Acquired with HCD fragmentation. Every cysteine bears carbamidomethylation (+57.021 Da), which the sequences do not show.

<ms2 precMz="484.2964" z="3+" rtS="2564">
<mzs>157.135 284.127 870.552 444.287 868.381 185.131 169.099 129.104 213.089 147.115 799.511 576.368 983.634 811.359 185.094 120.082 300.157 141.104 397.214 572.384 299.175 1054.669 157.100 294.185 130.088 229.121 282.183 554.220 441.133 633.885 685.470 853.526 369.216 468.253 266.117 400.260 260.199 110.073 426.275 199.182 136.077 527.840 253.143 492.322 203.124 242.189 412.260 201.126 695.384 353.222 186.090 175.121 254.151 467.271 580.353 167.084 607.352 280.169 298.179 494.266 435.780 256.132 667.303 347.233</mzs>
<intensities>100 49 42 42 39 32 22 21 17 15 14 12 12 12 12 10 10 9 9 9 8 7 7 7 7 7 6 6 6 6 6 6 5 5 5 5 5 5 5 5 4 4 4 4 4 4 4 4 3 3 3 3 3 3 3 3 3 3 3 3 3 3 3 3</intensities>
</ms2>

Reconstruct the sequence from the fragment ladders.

The precursor sits at m/z 484.2964 with charge 3+, so the neutral mass is 1449.867 Da.

We read the y series from the C-terminus, starting from water plus a proton (19.018):
y1 147.115: +128.097 = K
y2 260.199: +113.084 = L/I
y3 347.233: +87.034 = S
y4 444.287: +97.054 = P
y5 572.384: +128.097 = K
y6 685.470: +113.086 = L/I
y7 799.511: +114.041 = N
y8 870.552: +71.041 = A
y9 983.634: +113.082 = L/I
y10 1054.669: +71.035 = A
Intact peptide (MH+) less the final y ion: 396.21 = an unassigned stretch

b-ion ladder, read starting at the N-terminus, from a single proton (1.007):
b2 185.131: +184.124 = a gap that may be A + L/I (this step gives no order)
b3 300.157: +115.026 = D
b4 397.214: +97.057 = P
b5 468.253: +71.039 = A

That gives <gap 184.124>DPALANLKPSLK; these steps do not settle the rest. Each L may be isoleucine.

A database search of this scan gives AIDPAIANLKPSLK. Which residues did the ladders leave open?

AI weighs 184.121, for the gap of 184.124.
Total: 1449.856 Da calculated, 1449.867 Da from the precursor.

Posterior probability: 0.99
Assignments:
y1	147.12
y2	260.20
y3	347.23
y4	444.29
y5	572.38
y6	685.47
y7	799.51
y7^2	400.26
y8	870.55
y8^2	435.78
y9	983.63
y9^2	492.32
y10	1054.67
y10^2	527.84
y11^2	576.37
y12^2	633.89
b2	185.13
b3	300.16
b4	397.21
b5	468.25
y1-H2O	129.10
y1-NH3	130.09
y2-H2O	242.19
y4-H2O	426.28
y8-NH3	853.53
a2	157.14
a4	369.22
int. PA-CO	141.10
int. PS-CO	157.10
int. PS-H2O	167.08
int. PA	169.10
int. PS	185.09
int. AN	186.09
int. SL	201.13
int. DP	213.09
int. ID	229.12
int. PSL-H2O	280.17
int. PAI	282.18
int. DPA	284.13
int. PSL	298.18
int. IAN	299.18
int. PAIA	353.22
int. IANL	412.26
int. PAIAN	467.27
int. PAIANL	580.35